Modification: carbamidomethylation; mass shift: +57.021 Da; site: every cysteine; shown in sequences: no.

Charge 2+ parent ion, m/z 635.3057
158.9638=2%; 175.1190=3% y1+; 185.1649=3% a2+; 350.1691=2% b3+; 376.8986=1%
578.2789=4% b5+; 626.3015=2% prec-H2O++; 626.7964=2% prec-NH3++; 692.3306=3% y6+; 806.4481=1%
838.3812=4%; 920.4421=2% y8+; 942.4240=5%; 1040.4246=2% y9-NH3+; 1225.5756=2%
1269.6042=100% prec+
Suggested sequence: VIDLDQNTSSR, carrying a sodium ion in place of a proton (+21.982 Da) at an undetermined site, probability 40%

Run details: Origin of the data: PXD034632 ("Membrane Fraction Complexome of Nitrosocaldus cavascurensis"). The biological source of the sample is Candidatus Nitrosocaldus cavascurensis. Sample details: material: cell membrane fraction; medium: freshwater medium with 1 mM ammonium chloride and 1 mM pyruvate; setting: bioreactor batch culture at 68 °C, pH 7.0; extract: n-dodecyl-beta-D-maltoside solubilized membrane proteins, blue-native PAGE gel bands. The proteins had been digested by trypsin. MS instrument: Q Exactive HF. Charge deconvolution was applied to those fragments whose charge was readable.